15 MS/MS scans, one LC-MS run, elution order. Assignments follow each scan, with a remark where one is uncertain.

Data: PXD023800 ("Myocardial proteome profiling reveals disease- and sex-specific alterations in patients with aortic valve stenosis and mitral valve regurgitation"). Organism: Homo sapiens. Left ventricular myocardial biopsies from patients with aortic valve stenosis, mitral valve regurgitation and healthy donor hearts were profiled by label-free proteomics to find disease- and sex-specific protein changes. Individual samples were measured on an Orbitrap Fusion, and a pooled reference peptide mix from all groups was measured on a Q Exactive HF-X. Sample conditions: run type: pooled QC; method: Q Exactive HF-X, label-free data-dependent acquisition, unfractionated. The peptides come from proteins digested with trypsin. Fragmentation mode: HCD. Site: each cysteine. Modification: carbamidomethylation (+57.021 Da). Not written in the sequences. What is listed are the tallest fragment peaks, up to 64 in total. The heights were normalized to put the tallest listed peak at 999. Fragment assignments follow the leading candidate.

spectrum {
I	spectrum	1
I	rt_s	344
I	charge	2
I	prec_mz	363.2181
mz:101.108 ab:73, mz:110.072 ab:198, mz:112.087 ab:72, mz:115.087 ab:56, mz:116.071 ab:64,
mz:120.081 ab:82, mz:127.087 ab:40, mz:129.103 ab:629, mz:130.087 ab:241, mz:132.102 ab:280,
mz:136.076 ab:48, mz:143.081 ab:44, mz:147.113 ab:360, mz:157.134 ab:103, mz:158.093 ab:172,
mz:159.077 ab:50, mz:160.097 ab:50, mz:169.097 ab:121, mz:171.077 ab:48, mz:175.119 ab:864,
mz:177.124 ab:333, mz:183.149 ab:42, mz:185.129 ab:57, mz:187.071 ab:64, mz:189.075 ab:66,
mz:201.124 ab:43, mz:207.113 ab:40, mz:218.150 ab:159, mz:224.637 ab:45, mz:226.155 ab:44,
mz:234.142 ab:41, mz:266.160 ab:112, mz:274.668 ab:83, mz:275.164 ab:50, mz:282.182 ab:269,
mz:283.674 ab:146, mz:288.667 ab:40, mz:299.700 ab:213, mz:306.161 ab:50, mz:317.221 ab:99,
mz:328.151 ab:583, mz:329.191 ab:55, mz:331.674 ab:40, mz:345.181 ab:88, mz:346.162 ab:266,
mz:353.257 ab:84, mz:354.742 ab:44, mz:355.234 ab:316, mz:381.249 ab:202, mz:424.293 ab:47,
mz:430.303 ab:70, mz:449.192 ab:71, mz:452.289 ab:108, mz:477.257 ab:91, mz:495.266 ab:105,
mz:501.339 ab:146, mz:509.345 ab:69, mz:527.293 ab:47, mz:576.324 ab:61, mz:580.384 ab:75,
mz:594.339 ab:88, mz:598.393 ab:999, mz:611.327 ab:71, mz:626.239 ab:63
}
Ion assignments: y1 132.102, b2 266.160, b5 495.266, b6 594.339, b3-NH3 306.161, b5-H2O 477.257, b6-H2O 576.324, b6-H2O++ 288.667, a1 101.108, H immonium 110.072
Putative IDs:
  KHGATVL [45%]
  none of these [55%]

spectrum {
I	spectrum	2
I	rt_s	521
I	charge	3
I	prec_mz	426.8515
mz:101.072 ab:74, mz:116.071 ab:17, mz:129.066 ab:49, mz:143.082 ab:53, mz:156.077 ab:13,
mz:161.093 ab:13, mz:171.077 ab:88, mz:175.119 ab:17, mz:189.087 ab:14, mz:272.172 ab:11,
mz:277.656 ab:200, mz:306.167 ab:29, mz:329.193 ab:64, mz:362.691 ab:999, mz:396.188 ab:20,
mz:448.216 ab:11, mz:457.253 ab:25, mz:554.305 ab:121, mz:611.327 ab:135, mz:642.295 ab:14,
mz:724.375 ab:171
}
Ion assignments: y1 175.119, y4 448.216, y6 642.295, b2 189.087, b2-H2O 171.077, a2 161.093
Putative IDs:
  STSETMGHSADR [90%]

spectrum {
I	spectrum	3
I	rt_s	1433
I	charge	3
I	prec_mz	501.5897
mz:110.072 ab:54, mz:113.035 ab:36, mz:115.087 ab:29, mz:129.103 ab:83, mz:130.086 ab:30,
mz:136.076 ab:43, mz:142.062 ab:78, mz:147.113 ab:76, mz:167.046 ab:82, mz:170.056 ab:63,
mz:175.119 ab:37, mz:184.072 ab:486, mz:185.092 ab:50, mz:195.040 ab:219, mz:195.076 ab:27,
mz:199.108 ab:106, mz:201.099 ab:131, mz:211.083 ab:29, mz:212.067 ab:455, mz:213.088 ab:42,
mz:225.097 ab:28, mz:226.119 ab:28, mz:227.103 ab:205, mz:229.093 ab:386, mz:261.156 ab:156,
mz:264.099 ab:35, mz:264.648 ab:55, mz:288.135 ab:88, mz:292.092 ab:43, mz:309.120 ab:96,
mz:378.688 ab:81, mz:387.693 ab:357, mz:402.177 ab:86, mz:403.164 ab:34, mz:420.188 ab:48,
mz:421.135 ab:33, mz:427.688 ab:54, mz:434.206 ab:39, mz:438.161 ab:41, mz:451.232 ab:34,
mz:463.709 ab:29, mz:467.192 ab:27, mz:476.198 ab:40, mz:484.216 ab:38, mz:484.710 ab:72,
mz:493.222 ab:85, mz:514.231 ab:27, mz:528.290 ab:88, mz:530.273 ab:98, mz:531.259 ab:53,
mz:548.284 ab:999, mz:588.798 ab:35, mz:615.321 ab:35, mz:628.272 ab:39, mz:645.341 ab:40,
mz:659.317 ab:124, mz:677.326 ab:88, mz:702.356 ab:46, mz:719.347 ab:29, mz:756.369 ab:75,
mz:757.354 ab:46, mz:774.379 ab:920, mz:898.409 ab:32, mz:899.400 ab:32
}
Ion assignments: y1 175.119, y5 528.290, y5++ 264.648, y6 615.321, y7 702.356, y11++ 588.798, y12++ 645.341, b2 213.088, b2-H2O 195.076, a2 185.092, H immonium 110.072
Putative IDs:
  DPLLHSHSSPAGQR as its M+1 isotope [70%]
  none of these [30%]

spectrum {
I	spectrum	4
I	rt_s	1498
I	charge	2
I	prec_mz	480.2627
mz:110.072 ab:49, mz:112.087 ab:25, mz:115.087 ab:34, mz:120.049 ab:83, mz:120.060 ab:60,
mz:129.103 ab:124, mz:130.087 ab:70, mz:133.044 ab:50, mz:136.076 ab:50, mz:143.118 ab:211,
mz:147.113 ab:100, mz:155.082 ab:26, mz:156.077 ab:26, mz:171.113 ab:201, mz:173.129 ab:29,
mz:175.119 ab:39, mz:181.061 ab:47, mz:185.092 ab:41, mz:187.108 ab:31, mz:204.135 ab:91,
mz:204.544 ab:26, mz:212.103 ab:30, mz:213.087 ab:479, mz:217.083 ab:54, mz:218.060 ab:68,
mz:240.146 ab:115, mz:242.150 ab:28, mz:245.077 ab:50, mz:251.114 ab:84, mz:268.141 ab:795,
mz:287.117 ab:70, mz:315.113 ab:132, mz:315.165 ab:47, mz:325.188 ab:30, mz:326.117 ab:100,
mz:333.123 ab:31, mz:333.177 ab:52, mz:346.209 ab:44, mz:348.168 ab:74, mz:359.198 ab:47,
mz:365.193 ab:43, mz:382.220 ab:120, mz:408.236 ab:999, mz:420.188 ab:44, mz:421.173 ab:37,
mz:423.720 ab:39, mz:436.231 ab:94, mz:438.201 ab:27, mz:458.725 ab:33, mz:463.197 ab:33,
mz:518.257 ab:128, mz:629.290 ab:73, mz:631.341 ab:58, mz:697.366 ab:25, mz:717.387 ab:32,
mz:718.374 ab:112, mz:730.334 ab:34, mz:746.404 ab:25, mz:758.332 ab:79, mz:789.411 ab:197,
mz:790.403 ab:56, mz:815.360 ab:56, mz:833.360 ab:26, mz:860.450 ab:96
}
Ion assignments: y1 147.113, y3 346.209, y5 518.257, y6 631.341, y7 718.374, y8 789.411, y9 860.450, b2 171.113, b3 242.150, y1-H2O 129.103, y1-NH3 130.087, a2 143.118
Putative IDs:
  VAASIGN(+0.98)AQK [95%]

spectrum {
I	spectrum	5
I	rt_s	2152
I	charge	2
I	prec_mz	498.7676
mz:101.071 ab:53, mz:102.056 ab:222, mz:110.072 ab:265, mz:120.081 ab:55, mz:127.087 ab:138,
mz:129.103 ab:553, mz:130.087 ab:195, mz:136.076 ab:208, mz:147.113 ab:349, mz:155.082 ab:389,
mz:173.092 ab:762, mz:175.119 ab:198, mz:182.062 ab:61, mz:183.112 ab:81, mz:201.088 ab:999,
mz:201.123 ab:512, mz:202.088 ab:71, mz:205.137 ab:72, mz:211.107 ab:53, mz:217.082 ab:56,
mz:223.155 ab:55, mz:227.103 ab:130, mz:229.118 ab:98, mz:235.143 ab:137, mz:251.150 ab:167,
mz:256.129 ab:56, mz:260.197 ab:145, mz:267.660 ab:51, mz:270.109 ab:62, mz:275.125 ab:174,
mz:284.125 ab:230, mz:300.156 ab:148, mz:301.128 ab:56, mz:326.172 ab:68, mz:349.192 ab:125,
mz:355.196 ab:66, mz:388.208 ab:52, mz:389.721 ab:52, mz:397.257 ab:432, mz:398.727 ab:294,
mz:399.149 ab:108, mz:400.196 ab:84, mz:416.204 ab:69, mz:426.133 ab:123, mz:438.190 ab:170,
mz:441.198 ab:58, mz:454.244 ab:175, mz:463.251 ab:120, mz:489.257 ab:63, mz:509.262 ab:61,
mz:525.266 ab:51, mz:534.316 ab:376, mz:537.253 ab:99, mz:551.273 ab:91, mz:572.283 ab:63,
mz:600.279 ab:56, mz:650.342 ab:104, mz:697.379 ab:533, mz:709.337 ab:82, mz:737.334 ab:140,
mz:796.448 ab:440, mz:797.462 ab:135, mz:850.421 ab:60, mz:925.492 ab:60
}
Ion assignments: y1 147.113, y2 260.197, y3 397.257, y4 534.316, y4++ 267.660, y5 697.379, y5++ 349.192, y6 796.448, y6++ 398.727, y7 925.492, y7++ 463.251, b2 201.088, b3 300.156, b5 600.279, b6 737.334, b7 850.421, y1-H2O 129.103, y1-NH3 130.087, y7-H2O++ 454.244, a2 173.092, a5 572.283, internal EV-CO 201.123, internal EV-H2O 211.107, internal HL-CO 223.155, internal EV 229.118, internal HL 251.150, internal HH 275.125, internal YH 301.128, internal HHL 388.208, internal VYH 400.196, internal YHH 438.190, internal YHHL 551.273, E immonium 102.056, H immonium 110.072, Y immonium 136.076, b2 iso1 202.088
Putative IDs:
  AEVYHHLK [99%]

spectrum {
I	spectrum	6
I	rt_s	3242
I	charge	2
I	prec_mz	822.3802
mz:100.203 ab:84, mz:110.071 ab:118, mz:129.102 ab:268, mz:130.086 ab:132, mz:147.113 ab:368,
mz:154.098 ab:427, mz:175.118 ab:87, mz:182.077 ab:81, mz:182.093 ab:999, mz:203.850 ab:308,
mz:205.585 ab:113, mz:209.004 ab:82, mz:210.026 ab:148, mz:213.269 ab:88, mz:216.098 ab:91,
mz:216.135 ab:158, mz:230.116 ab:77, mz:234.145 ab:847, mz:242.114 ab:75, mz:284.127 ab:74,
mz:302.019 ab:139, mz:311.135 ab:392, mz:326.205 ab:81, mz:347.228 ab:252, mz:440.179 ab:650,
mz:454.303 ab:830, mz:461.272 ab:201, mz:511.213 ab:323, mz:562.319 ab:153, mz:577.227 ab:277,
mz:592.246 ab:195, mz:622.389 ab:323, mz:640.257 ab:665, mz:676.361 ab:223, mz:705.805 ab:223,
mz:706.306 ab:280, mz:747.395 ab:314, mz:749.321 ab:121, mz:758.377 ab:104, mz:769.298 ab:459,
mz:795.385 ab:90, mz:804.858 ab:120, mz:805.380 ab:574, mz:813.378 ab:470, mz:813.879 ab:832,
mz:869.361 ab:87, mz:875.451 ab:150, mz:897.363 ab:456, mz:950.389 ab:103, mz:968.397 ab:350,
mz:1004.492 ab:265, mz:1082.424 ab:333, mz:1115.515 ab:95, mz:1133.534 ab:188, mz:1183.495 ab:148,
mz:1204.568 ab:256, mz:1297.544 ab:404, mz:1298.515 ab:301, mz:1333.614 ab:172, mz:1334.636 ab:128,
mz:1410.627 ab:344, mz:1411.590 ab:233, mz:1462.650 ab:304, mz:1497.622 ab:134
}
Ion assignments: y1 147.113, y2 234.145, y3 347.228, y4 461.272, y5 562.319, y6 676.361, y7 747.395, y8 875.451, y9 1004.492, y10 1133.534, y11 1204.568, y12 1333.614, b3 311.135, b4 440.179, b5 511.213, b6 640.257, b7 769.298, b8 897.363, b9 968.397, b10 1082.424, b11 1183.495, b12 1297.544, b13 1410.627, b14 1497.622, y1-H2O 129.102, y1-NH3 130.086, y2-H2O 216.135, y10-H2O 1115.515, b2-H2O 182.093, b9-H2O 950.389, a8 869.361, prec-H2O++ 813.378, prec-NH3++ 813.879, internal NT 216.098
Putative IDs:
  QAE(-18.01)EAEEQANTNLSK [75%]
  none of these [25%]

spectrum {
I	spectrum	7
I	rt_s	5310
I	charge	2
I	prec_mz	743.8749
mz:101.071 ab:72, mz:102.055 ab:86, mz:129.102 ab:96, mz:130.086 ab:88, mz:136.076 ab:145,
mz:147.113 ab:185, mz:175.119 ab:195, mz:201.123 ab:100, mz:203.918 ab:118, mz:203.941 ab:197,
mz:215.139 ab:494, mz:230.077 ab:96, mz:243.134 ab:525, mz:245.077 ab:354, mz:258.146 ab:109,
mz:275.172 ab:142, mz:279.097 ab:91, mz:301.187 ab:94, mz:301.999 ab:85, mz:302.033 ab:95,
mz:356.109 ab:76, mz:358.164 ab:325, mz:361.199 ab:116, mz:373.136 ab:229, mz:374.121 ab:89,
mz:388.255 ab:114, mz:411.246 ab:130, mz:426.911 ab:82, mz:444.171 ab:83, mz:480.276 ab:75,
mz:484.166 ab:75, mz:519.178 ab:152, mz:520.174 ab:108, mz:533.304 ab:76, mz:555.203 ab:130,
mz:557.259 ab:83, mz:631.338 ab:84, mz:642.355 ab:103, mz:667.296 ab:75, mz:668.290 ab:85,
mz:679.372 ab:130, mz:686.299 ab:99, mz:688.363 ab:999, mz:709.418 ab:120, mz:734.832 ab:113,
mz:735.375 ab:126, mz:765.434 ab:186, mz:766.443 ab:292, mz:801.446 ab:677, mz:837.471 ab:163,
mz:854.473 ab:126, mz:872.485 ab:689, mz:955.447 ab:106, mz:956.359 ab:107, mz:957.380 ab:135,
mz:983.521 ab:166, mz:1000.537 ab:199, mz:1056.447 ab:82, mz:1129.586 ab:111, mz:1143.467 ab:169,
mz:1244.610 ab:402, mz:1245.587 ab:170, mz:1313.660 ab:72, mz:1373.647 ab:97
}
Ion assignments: y1 147.113, y2 275.172, y3 388.255, y5 631.338, y6 688.363, y7 801.446, y8 872.485, y9 1000.537, y10 1129.586, y11 1244.610, y12 1373.647, b2 243.134, b3 358.164, b6 686.299, y1-H2O 129.102, y1-NH3 130.086, y2-NH3 258.146, y8-H2O 854.473, y9-NH3 983.521, b6-H2O 668.290, a2 215.139, internal ED 245.077, internal EDE-H2O 356.109, internal DEQ 373.136, internal EDE 374.121, internal DEQA 444.171, Q immonium 101.071, E immonium 102.055
Putative IDs:
  IEDEQALGS(+27.99)QLQK [85%]
  none of these [15%]

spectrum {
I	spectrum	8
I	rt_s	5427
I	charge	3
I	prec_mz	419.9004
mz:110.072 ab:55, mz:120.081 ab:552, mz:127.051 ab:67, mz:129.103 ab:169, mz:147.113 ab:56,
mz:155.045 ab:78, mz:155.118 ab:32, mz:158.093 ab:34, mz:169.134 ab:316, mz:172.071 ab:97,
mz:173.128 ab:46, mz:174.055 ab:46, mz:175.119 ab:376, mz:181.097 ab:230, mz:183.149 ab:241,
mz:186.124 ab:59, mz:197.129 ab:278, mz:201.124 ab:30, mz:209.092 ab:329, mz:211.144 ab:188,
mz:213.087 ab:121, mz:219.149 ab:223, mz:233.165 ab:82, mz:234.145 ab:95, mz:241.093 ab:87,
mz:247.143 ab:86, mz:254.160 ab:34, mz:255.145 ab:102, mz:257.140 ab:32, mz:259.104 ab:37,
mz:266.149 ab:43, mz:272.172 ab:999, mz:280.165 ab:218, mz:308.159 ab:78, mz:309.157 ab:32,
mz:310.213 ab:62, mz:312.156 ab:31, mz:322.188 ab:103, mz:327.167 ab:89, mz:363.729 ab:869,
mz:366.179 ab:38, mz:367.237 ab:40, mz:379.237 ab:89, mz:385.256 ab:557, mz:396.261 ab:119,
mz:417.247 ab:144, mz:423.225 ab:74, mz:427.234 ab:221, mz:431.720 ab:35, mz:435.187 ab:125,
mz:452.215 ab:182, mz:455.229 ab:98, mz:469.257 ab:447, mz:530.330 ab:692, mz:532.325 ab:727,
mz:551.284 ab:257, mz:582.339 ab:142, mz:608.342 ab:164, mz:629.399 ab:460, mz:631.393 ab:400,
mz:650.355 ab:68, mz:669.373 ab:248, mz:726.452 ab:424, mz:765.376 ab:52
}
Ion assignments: y1 147.113, y2 234.145, y3 452.215, y4 551.284, y5 650.355, y6 765.376, y7++ 431.720, b2 186.124, b4 396.261, b6 608.342, y1-H2O 129.103, y3-NH3 435.187, b3-NH3 266.149, b4-NH3 379.237
Putative IDs:
  GKPIPDVVW(+31.99)SK [40%]
  none of these [60%]

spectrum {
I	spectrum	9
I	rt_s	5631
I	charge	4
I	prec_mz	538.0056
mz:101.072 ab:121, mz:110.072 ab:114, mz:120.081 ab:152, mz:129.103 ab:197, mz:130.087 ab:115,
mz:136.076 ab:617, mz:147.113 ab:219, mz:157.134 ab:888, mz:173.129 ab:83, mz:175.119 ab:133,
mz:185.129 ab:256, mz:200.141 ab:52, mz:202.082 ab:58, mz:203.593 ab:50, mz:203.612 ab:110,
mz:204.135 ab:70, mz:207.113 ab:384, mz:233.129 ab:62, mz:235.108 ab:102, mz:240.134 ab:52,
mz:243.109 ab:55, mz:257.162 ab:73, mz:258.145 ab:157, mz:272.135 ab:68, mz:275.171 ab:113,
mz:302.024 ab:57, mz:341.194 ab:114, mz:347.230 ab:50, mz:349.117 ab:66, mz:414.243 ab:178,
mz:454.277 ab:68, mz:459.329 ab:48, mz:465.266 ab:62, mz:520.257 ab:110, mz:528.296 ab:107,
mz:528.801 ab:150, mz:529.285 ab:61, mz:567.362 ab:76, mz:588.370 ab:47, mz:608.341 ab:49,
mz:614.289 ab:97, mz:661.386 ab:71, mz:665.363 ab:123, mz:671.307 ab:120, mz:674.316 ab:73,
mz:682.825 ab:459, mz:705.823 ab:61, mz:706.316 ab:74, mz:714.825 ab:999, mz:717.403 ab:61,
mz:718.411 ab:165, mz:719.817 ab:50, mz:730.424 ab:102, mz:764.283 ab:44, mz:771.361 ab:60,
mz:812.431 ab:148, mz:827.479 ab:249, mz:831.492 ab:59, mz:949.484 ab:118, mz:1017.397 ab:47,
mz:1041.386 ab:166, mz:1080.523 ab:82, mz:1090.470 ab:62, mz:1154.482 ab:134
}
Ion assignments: y1 147.113, y2 204.135, y3 341.194, y4 454.277, y5 567.362, y6 730.424, y7 827.479, y7++ 414.243, b2 235.108, y1-H2O 129.103, y1-NH3 130.087, a2 207.113, Q immonium 101.072, H immonium 110.072, F immonium 120.081, Y immonium 136.076
Putative IDs:
  AYSNCQHDFQAPYLLHGK [90%]

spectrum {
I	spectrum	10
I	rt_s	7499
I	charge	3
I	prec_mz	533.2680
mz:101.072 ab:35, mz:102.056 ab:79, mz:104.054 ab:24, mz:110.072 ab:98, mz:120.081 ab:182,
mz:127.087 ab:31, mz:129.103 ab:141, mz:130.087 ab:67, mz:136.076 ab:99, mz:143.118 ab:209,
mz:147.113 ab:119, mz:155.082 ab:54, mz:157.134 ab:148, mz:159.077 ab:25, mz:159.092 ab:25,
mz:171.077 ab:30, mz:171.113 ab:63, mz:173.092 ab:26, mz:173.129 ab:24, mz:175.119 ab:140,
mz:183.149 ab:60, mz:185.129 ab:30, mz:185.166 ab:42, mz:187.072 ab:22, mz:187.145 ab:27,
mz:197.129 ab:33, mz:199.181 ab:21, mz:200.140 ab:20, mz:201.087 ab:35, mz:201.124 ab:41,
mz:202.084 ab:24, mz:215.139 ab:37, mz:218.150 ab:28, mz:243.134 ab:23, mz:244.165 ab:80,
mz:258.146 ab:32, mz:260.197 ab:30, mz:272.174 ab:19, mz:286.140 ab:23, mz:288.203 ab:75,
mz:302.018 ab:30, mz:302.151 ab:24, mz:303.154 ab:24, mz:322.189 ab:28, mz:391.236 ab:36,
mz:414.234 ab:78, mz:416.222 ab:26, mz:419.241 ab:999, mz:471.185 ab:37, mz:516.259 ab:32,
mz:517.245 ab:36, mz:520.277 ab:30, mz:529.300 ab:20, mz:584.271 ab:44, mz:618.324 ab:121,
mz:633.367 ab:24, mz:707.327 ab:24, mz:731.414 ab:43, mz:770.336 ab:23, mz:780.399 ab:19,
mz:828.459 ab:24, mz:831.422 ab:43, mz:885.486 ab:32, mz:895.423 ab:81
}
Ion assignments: y1 147.113, y2 244.165, y4 414.234, y6 618.324, y7 731.414, y8 828.459, y9 885.486, b5 471.185, b6 584.271, b8 770.336, y1-H2O 129.103, y1-NH3 130.087, a1 101.072, E immonium 102.056, F immonium 120.081
Putative IDs:
  QGDP(+15.99)GIEGPIGFP(+15.99)GPK [55%]
  none of these [45%]

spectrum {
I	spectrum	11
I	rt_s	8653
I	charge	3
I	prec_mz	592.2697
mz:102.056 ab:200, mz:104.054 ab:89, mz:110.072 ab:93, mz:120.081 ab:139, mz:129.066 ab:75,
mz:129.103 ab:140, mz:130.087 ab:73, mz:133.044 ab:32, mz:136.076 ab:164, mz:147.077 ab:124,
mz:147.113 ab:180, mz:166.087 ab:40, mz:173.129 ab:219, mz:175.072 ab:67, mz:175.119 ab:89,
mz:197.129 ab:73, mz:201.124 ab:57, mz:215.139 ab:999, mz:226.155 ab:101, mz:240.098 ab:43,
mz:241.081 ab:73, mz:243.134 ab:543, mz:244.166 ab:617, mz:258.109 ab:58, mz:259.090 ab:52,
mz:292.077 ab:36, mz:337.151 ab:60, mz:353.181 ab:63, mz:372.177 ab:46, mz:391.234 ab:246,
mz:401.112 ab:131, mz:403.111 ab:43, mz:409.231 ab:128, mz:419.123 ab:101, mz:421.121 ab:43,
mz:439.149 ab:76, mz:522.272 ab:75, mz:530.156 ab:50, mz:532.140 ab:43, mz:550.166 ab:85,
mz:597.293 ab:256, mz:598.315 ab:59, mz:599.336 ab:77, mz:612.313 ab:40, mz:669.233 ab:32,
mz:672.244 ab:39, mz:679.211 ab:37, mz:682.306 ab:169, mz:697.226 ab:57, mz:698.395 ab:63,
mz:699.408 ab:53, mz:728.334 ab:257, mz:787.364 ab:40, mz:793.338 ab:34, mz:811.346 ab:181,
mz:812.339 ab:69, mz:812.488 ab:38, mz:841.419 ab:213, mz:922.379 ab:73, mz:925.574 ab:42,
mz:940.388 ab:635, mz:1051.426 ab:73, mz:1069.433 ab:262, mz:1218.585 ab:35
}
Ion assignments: y1 175.119, y3 409.231, y5 597.293, y6 728.334, y7 841.419, y10 1218.585, b2 175.072, b7 672.244, a2 147.077, E immonium 102.056, M immonium 104.054, H immonium 110.072, Y immonium 136.076
Putative IDs:
  SSEN(-17.03)GVDYVIMGMPHR [70%]
  none of these [30%]

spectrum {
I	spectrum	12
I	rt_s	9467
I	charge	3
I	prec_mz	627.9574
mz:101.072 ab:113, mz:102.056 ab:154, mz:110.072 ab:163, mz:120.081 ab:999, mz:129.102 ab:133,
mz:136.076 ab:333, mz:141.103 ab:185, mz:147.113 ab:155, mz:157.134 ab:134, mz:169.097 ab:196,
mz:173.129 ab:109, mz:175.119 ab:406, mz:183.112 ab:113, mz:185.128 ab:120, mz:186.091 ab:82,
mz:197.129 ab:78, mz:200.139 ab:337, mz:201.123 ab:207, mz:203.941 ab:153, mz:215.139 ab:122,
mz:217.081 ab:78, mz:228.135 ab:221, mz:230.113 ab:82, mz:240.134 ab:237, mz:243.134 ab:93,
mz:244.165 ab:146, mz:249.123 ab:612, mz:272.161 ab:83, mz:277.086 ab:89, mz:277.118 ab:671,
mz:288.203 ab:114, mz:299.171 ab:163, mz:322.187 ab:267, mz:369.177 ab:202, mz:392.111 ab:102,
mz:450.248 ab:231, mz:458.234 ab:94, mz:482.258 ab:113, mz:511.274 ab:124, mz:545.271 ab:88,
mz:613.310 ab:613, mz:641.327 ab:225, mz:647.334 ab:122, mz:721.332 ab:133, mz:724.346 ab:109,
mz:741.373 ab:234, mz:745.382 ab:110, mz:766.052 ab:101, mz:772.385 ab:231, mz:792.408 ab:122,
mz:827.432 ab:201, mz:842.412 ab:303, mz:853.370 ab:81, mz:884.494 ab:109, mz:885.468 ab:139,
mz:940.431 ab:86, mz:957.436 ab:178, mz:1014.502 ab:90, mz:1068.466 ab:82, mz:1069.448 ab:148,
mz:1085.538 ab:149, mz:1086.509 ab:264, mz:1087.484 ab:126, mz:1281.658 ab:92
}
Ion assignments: y1 175.119, y2 322.187, y3 450.248, y4 613.310, y5 741.373, y6 842.412, y7 957.436, b2 277.118, b6 647.334, y5-NH3 724.346, y7-NH3 940.431, y8-H2O 1068.466, y8-NH3 1069.448, a2 249.123, internal VT-CO 173.129, internal VT-H2O 183.112, internal VT 201.123, internal DT 217.081, internal TQ 230.113, internal TGL 272.161, internal M(+15.99)E 277.086, internal M(+15.99)ED 392.111, Q immonium 101.072, E immonium 102.056, F immonium 120.081, Y immonium 136.076
Putative IDs:
  FEVTGLM(+15.99)EDTQYQFR as its M+2 isotope [99%]

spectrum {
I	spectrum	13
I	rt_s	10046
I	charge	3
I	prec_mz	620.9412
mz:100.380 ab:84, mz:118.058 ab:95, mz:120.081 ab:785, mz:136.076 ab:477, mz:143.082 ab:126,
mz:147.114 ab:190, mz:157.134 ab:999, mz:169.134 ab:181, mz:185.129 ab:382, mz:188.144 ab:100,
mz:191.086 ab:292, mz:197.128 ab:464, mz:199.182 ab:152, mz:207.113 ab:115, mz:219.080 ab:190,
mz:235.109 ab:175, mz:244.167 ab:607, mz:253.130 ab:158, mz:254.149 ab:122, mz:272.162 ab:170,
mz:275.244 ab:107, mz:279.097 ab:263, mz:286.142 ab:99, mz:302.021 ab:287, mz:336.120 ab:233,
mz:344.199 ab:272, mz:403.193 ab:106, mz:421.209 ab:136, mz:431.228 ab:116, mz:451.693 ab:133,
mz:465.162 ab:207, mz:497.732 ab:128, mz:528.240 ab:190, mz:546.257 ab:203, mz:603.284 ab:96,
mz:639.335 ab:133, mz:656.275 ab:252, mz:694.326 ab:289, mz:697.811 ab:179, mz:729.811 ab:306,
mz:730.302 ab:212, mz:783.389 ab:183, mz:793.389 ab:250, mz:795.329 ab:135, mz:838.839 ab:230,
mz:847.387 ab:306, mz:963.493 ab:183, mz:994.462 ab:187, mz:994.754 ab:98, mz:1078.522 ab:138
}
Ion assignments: y2 253.130, y7 847.387, y8 994.462, y8++ 497.732, y11++ 656.275, y12++ 729.811, y13++ 795.329, y14++ 838.839, b2 185.129, b3 272.162, y5-CH4SO 639.335, y7-CH4SO 783.389, y12-CH4SO++ 697.811, b3-H2O 254.149, a2 157.134, a3 244.167, internal SM-CO 191.086, internal FS-CO 207.113, internal SM 219.080, internal FS 235.109, internal FSDD 465.162, F immonium 120.081
Putative IDs:
  ALSMFSDDFGSFM(+15.99)RPH [90%]

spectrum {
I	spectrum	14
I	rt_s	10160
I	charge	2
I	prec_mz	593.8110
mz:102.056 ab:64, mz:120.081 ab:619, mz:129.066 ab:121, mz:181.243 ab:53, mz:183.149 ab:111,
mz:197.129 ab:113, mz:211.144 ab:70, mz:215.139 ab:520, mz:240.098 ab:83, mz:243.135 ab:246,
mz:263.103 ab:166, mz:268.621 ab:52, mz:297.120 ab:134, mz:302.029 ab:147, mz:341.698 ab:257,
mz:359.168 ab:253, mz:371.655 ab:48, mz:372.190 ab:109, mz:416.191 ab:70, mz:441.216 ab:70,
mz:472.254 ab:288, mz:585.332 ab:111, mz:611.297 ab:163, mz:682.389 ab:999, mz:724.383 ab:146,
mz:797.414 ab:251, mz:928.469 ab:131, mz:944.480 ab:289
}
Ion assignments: y3 359.168, y4 472.254, y5 585.332, y6 682.389, y6++ 341.698, y7 797.414, y8 944.480, b2 243.135, b3-H2O 372.190, a1 102.056, a2 215.139, internal PI-CO 183.149, internal PI 211.144, internal FD 263.103, F immonium 120.081
Putative IDs:
  ELFDPIISD(-18.01)R [60%]
  ELFDPIIS(-18.01)DR [30%]

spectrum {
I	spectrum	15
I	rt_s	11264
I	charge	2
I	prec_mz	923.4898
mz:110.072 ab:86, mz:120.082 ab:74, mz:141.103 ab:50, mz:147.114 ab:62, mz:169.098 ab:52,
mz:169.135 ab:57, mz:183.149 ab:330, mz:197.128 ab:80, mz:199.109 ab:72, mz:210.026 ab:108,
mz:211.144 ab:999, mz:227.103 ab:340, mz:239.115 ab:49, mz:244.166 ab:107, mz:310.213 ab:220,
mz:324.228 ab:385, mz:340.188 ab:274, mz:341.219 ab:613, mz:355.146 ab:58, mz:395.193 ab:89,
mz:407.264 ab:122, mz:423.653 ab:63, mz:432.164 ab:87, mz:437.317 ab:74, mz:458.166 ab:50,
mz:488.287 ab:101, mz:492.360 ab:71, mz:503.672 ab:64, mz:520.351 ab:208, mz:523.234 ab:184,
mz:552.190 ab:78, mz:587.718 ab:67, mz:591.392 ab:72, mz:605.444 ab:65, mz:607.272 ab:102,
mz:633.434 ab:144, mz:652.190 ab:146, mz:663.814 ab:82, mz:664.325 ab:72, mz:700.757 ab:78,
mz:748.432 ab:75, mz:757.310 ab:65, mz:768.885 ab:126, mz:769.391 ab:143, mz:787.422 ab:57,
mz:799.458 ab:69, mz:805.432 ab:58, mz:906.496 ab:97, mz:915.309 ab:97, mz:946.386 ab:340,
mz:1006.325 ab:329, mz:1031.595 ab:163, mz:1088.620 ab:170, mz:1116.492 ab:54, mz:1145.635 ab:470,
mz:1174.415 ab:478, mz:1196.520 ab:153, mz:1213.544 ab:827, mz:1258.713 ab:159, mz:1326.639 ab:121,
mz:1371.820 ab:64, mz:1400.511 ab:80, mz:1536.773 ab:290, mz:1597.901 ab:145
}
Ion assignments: y8 946.386, y10 1116.492, y11 1213.544, y11++ 607.272, y12 1326.639, y12++ 663.814, y14 1536.773, y14++ 768.885, b2 211.144, b3 310.213, b4 407.264, b5 520.351, b6 633.434, y11-NH3 1196.520, a2 183.149, a6 605.444, internal PIL 324.228, H immonium 110.072, y14++ iso1 769.391
Putative IDs:
  IPVPILPGLPMNNHGNY [90%]